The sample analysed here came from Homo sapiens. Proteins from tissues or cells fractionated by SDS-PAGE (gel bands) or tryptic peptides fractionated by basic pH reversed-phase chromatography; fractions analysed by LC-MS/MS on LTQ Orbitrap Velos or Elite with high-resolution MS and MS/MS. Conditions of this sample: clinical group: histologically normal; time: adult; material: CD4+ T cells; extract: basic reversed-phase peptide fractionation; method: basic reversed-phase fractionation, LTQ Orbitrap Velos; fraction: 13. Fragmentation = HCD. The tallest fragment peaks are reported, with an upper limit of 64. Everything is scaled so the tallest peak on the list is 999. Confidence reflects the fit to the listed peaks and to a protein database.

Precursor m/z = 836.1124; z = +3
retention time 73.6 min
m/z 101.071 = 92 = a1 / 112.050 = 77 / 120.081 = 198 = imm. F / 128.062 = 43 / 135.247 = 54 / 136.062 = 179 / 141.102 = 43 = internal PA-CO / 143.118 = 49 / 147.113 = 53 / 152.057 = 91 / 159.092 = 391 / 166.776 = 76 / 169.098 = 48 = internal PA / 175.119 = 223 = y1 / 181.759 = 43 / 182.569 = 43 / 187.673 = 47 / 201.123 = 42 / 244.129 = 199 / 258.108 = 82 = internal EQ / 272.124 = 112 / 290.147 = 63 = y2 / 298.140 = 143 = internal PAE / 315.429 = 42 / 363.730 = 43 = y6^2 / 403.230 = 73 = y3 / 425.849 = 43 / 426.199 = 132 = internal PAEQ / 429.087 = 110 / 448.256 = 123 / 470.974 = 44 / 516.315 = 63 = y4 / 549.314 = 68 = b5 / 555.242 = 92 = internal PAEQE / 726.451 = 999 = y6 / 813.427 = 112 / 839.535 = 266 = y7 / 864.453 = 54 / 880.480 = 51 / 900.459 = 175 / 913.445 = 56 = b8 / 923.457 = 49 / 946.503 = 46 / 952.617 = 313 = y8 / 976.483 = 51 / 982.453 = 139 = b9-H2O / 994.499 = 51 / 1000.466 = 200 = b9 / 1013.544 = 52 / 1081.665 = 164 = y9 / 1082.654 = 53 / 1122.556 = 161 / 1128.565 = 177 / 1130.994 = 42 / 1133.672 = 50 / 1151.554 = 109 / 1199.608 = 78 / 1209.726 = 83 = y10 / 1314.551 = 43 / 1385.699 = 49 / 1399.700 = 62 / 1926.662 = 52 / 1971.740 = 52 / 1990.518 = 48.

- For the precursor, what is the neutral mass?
  2505.315 Da; that is (m/z − 1.00728) times 3.

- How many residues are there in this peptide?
  Residue count: 22.

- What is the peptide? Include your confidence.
  QAHVLGC[Carbamidomethyl]FSPAEQELLPLLLDR [very high]

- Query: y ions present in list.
  y1, y2, y3, y4, y6, y7, y8, y9 and y10.